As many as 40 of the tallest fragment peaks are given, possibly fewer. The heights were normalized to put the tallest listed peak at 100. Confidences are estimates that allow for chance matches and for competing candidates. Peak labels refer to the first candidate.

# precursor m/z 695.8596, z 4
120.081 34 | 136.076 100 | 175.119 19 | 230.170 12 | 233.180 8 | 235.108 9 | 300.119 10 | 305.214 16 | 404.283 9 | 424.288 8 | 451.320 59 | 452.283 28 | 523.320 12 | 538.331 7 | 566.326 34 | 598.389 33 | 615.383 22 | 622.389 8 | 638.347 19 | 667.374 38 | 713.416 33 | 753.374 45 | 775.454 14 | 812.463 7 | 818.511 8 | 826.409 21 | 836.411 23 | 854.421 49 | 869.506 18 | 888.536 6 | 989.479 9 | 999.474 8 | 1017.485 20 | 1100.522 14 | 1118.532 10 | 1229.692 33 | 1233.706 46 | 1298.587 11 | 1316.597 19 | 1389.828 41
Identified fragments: 451.320 y1, 598.389 y2, 713.416 y3, 869.506 y5, 452.283 b1, 523.320 b2, 638.347 b3, 753.374 b4, 854.421 b5, 1017.485 b6, 1118.532 b7, 836.411 b5-H2O, 999.474 b6-H2O, 1100.522 b7-H2O, 1316.597 b9-H2O, 424.288 a1, 120.081 immonium F, 136.076 immonium Y, 305.214 cleaved tag
Proposed sequence: [+304.2071]-FADDTYTESYISTIGVDFK[+304.2071] 99%
Modified residues: a TMTpro tag on the N-terminus and a TMTpro tag on K19; Molecular formula: C115[13C]14H192N22[15N]4O41; Matched intensity: 60%; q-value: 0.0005; Residues whose order the peaks leave open: E8-I14, G15-V16

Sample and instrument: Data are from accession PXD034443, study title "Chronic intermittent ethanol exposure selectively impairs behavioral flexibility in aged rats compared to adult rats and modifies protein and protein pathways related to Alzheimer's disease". This sample is of Rattus norvegicus origin. Experimental condition: material: hippocampus; time: aged (70 weeks old at start); tmt mix: ethanol gavage and water gavage rats; fraction: 24. The digest was prepared with trypsin. MS/MS acquired on Q Exactive HF.